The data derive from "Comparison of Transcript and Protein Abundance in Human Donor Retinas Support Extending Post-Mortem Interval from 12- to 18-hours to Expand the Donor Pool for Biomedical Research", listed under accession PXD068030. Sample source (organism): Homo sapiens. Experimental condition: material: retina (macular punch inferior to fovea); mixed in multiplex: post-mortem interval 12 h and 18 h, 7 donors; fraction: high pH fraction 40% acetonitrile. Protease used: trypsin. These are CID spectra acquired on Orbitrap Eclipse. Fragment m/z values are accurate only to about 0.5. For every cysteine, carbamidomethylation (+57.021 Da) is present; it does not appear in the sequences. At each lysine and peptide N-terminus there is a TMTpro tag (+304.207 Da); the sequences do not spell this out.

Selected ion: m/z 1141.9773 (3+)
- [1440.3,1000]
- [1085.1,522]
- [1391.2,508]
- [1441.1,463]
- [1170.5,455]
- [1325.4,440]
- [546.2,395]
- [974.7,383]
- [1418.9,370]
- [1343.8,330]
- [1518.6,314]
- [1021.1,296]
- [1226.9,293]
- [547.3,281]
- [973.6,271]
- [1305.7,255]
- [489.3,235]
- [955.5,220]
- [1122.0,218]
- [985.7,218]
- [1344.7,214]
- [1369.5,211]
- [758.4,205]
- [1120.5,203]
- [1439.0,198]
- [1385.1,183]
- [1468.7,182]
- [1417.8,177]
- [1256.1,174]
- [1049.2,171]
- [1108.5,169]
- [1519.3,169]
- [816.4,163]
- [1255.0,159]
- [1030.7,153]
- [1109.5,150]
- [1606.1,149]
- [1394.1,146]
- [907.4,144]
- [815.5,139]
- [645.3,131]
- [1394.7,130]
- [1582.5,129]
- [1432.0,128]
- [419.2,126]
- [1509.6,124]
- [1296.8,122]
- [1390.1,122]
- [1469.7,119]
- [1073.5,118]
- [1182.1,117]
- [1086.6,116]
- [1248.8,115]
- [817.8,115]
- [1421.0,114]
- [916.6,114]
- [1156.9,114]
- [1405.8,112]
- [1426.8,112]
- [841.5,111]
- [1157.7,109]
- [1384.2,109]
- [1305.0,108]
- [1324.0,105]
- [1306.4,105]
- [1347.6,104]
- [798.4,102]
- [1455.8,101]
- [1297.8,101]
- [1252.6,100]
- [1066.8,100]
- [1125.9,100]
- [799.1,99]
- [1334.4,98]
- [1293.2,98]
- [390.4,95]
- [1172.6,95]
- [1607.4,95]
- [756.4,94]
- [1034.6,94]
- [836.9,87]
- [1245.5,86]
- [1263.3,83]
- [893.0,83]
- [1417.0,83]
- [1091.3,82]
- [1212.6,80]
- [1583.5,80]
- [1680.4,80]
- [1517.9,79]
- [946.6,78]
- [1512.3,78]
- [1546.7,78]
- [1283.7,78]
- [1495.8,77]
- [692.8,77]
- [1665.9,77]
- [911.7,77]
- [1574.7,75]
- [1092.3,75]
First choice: LAPSCQFPVLPQAALAAGAVALGTGLVGVGASR
Probability correct: 0.99
Also possible: nothing close
Chemical formula: C147[13C]7H256N40[15N]2O43S; Monoisotopic mass: 3422.9033 Da; Precursor mass error: +2.0 ppm; Intensity explained: 26%; Backbone bonds with an ion: 14 of 32; From protein: Rod outer segment membrane protein 1 (ROM1, Q03395); Protein positions: 53-85; Peptide ends: one end was not made by the enzyme; Order not shown by the fragments: L1-F7, P8-L10, P11-A16, A19-A21, G28-V29, A31-R33
Fragment ions: 1440.3 [b27++], 546.2 [y6], 973.6 [y11], 489.3 [y5 or b2], 955.5 [y22++ or y11-H2O], 758.4 [y8], 1468.7 [b28++ or y31++], 1417.8 [b10], 1049.2 [b18++], 1108.5 [b7], 1255.0 [b23++], 1109.5 [b7 isotope], 815.5 [y9], 645.3 [y7], 1086.6 [y12], 916.6 [y10], 798.4 [y9-NH3], 1455.8 [y17], 390.4 [y4 or a1], 1517.9 [b29++], 946.6 [y22-H2O++], 1546.7 [b30++], 692.8 [y16++]